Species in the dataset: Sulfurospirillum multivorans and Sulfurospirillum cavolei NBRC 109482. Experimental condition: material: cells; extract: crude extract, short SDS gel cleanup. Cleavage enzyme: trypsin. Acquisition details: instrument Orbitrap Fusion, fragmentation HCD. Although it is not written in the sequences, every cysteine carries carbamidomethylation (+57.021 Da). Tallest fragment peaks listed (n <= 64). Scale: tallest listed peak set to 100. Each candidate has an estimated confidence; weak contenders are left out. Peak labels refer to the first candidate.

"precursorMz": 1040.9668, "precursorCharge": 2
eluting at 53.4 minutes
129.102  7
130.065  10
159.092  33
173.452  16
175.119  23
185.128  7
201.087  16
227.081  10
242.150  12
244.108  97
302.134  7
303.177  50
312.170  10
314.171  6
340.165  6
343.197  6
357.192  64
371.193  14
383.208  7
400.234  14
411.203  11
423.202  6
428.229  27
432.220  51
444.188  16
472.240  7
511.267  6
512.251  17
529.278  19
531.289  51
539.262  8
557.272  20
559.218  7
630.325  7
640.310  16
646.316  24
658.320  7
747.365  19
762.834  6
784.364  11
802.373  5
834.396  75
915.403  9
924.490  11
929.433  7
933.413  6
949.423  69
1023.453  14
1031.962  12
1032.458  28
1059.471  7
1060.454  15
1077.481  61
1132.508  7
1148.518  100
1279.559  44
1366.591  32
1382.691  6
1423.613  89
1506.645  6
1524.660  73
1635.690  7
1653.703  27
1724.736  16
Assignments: 175.119 [y1 +R] | 303.177 [y2 +Q] | 432.220 [y3 +E] | 531.289 [y4 +V] | 646.316 [y5 +D] | 747.365 [y6 +T] | 834.396 [y7 +S] | 949.423 [y8 +D] | 1077.481 [y9 +Q] | 1148.518 [y10 +A] | 1279.559 [y11 +M] | 1366.591 [y12 +S] | 1423.613 [y13 +G] | 1524.660 [y14 +T] | 762.834 [y14^2] | 1653.703 [y15 +E] | 1724.736 [y16 +A] | 244.108 [b2 +WG] | 357.192 [b3 +L] | 428.229 [b4 +A] | 557.272 [b5 +E] | 658.320 [b6 +T] | 802.373 [b8 +GS] | 933.413 [b9 +M] | 1132.508 [b11 +AQ] | 1059.471 [y9-18] | 1060.454 [y9-17] | 1506.645 [y14-18] | 1635.690 [y15-18] | 539.262 [b5-18] | 640.310 [b6-18] | 784.364 [b8-18] | 915.403 [b9-18] | 400.234 [a4] | 529.278 [a5] | 630.325 [a6] | 1031.962 [precursor-18^2] | 1032.458 [precursor-17^2] | 185.128 [internal-LA] | 201.087 [internal-AE] | 242.150 [internal-GLA] | 302.134 [internal-AET] | 314.171 [internal-LAE] | 371.193 [internal-GLAE] | 159.092 [imm W]
Assignment: WGLAETGSMAQDSTDVEQR
ID confidence: 99%
Lower-ranked matches: none
PTMs: none
Elemental formula: C85H133N25O34S
Explained intensity: 88%
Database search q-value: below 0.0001
Protein: YkgG-like protein (SMUL_1317, A0AA86DXW8)
Position in protein: 91-109
Organism: Sulfurospirillum multivorans
Observed mass: 2079.919 Da